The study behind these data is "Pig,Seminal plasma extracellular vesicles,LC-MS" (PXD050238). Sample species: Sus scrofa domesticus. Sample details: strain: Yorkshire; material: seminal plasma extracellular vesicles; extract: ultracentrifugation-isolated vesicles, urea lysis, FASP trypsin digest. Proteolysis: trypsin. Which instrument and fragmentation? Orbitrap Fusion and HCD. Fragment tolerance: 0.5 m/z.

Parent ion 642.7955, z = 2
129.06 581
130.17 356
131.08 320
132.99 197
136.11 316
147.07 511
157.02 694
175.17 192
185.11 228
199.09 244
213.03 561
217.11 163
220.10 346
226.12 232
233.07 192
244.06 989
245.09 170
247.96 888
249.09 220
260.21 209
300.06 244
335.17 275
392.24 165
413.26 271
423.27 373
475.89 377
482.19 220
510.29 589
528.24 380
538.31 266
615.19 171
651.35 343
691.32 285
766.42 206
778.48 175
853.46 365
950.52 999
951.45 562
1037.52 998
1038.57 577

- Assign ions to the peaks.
  129.06 y1-H2O+; 136.11 imm Y; 147.07 y1+; 220.10 a2+; 247.96 b2+; 260.21 y2+; 335.17 b3+; 423.27 y3+; 475.89 y8++; 538.31 y4+; 651.35 y5+; 766.42 y6+; 853.46 y7+; 950.52 y8+; 951.45 y8+ 13C; 1037.52 y9+; 1038.57 y9+ 13C

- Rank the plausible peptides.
  SC[+57.0215]SPSDLDYLK, 99%

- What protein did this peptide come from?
  Env protein (F8S327), residues 176 to 186; the same sequence is also encoded elsewhere (other genes: 25).

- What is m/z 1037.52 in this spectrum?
  m/z 1037.52 is identified as y9+, representing the last 9 residues (SPSDLDYLK), charge 1+.

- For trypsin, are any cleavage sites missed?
  Count: 0.

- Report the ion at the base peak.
  The peak at m/z 950.52 is assigned to y8+, which represents the last 8 residues (PSDLDYLK), charge 1+.